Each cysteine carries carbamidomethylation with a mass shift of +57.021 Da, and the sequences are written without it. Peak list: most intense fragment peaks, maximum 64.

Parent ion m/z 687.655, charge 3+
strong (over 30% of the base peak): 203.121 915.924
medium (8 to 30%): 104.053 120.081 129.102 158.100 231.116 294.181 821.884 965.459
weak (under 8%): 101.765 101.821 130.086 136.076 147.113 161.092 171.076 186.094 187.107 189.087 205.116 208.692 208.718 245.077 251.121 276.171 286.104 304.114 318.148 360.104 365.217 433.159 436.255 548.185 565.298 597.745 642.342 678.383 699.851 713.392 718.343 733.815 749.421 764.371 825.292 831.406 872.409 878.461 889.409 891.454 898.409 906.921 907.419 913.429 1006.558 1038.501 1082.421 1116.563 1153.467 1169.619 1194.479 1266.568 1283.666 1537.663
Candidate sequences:
- MVSTDEDNYKEAIEAAFK (99%)
Modified residues: none
Molecular formula: C89H137N21O33S
Theoretical neutral mass: 2059.9408 Da
Cleavages seen: 17 of 17
Observed mass: 2059.943 Da
Peak annotations:
104.05  immonium M
120.08  immonium F
129.10  y1-H2O+
130.09  y1-NH3+
136.08  immonium Y
147.11  y1+
161.09  internal ST-CO
171.08  internal ST-H2O
187.11  internal VS
189.09  internal ST
203.12  a2+
231.12  b2+
245.08  internal DE
276.17  y2-H2O+
286.10  internal STD-H2O
294.18  y2+
304.11  internal STD
318.15  b3+
360.10  internal DED
365.22  y3+
433.16  internal STDE
436.26  y4+
565.30  y5+
678.38  y6+
699.85  y12++
749.42  y7+
764.37  y13++
821.88  y14++
872.41  y15++
878.46  y8+
906.92  y16-H2O++
907.42  y16-NH3++
915.92  y16++
965.46  y17++
1006.56  y9+
1169.62  y10+
1283.67  y11+

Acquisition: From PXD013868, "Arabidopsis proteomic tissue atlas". The origin of the sample is Arabidopsis thaliana. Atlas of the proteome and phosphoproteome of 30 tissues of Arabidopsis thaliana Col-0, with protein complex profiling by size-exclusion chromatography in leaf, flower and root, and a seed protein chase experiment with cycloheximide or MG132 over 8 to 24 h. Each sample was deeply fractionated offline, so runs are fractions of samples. The digest was prepared with trypsin. Spectra were recorded on Q Exactive HF using HCD fragmentation.